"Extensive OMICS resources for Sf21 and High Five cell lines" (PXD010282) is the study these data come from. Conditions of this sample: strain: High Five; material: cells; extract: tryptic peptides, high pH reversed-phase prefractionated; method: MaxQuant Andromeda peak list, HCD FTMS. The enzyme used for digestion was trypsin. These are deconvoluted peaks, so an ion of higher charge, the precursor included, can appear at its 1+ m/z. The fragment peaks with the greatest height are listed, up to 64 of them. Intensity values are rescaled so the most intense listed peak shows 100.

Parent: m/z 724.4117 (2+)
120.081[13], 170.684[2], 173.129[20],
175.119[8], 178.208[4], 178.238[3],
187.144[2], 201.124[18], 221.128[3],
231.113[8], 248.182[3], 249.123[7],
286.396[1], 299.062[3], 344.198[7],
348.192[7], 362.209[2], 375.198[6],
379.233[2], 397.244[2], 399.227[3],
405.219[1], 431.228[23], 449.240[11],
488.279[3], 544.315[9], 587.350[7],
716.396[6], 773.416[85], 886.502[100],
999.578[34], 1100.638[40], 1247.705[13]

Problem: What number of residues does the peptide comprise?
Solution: The peptide is 13 residues long.

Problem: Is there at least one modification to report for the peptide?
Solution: Nope.

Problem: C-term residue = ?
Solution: Residue: arginine (R).

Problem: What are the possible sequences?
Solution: {"SLFTIIGEVIAER": "99%"}

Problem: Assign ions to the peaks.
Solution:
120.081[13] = Imm-F, 170.684[2] = n/a, 173.129[20] = a2,
175.119[8] = y1, 178.208[4] = n/a, 178.238[3] = n/a,
187.144[2] = n/a, 201.124[18] = b2, 221.128[3] = FT-CO internal,
231.113[8] = FT-H2O internal, 248.182[3] = n/a, 249.123[7] = FT internal,
286.396[1] = n/a, 299.062[3] = n/a, 344.198[7] = LFT-H2O internal,
348.192[7] = b3, 362.209[2] = LFT internal, 375.198[6] = y3,
379.233[2] = n/a, 397.244[2] = n/a, 399.227[3] = IGEV internal,
405.219[1] = n/a, 431.228[23] = b4-H2O, 449.240[11] = b4,
488.279[3] = y4, 544.315[9] = b5-H2O, 587.350[7] = y5,
716.396[6] = y6, 773.416[85] = y7, 886.502[100] = y8,
999.578[34] = y9, 1100.638[40] = y10, 1247.705[13] = y11

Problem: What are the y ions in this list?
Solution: y1, y3, y4, y5, y6, y7, y8, y9, y10 and y11.

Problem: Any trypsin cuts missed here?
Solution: Zero missed sites.

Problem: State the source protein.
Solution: Asparagine synthetase [glutamine-hydrolyzing] (LOC113495260, A0A7E5VN03, Trichoplusia ni), residues 478 to 490.